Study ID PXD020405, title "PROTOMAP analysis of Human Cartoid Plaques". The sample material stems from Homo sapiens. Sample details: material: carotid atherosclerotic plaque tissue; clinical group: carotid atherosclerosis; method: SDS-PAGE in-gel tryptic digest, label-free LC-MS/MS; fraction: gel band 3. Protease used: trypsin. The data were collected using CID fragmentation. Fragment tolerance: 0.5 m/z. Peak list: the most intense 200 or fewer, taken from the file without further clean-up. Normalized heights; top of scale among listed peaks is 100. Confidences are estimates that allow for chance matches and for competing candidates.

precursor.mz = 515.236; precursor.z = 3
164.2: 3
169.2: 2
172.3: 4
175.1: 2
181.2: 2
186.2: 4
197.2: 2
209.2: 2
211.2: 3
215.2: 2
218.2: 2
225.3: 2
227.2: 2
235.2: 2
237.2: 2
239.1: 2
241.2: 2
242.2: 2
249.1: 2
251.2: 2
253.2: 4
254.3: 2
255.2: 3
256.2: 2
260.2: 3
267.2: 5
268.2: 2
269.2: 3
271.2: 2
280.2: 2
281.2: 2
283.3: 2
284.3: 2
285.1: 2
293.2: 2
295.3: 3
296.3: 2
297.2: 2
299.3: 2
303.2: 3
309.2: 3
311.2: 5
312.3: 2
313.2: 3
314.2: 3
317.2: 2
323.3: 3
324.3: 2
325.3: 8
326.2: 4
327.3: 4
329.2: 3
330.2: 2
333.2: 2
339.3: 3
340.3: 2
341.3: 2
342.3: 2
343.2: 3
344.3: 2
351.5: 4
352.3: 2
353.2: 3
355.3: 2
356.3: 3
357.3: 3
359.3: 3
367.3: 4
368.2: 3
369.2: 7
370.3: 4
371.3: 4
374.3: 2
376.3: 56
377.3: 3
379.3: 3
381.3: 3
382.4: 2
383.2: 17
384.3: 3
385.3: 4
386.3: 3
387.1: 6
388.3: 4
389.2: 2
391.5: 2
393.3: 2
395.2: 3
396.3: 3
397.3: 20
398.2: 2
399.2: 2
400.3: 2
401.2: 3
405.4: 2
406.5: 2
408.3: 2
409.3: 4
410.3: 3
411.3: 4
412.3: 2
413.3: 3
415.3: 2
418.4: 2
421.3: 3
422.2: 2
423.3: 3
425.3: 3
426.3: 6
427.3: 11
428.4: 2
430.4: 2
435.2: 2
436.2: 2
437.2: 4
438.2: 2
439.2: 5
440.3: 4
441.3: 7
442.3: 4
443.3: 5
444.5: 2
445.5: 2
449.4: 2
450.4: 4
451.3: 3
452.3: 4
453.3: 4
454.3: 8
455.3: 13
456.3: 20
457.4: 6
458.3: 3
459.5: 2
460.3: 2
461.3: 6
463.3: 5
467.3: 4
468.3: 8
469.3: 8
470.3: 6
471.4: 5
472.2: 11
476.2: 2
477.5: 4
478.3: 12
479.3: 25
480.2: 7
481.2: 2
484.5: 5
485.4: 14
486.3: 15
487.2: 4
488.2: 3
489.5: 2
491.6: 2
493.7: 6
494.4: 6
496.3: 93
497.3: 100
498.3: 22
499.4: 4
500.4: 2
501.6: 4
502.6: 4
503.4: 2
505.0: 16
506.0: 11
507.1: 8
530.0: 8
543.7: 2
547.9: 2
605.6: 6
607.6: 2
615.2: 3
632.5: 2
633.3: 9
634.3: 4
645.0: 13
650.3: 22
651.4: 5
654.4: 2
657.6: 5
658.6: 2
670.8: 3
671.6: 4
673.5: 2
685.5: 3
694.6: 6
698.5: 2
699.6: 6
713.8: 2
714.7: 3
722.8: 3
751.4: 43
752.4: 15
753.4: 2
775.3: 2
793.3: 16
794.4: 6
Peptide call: VGVN[Deamidated]DFC[Carbamidomethyl]PM[Oxidation]GFGVK
Confidence: 85%
Runners-up: VGVN[Deamidated]DFC[Carbamidomethyl]P[Oxidation]MGFGVK [5%]
Mods: deamidation on N4, carbamidomethylation on C7 and oxidation on M9
Explained intensity: 19%
Bonds covered: 4 of 13
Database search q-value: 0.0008
Protein: Biglycan (BGN, P21810)
Position in protein: 315-328
Species: Homo sapiens
Precursor neutral mass: 1542.686 Da
Peak assignments (first sequence): 376.3 = y7++; 751.4 = y7; 456.3 = y8++; 397.3 = b7++; 793.3 = b7; 486.3 = b5; 752.4 = y7 isotope; 645.0 = y11++; 633.3 = b6; 794.4 = b7 isotope; 487.2 = b5 isotope; 634.3 = b6 isotope